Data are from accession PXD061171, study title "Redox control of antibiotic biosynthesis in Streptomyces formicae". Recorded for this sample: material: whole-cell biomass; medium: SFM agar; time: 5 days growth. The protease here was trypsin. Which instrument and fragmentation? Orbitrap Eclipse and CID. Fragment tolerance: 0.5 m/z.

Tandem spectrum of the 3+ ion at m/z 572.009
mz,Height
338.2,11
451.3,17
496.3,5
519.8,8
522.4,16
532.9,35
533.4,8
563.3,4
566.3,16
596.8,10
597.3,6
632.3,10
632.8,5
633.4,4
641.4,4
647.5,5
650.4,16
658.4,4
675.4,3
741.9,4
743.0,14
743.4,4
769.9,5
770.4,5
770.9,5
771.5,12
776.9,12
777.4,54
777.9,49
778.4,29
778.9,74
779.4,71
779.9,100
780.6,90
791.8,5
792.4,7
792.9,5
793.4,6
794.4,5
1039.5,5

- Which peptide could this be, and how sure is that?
  (+304.21)-VRDLFEQAK(+304.21)
Confidence: near certain

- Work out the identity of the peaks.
    338.2 b3^2
  451.3 y1
  522.4 y2
  532.9 b6^2
  566.3 precursor-H2O^3
  596.8 b7^2
  632.3 b8^2 or y3-H2O
  650.4 y3
  658.4 b3-NH3
  675.4 b3
  771.5 b4-NH3
  779.4 y4
  1039.5 y6

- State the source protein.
  ATP-dependent zinc metalloprotease FtsH (ftsH, A0ABY3WJ13), residues 252 to 260.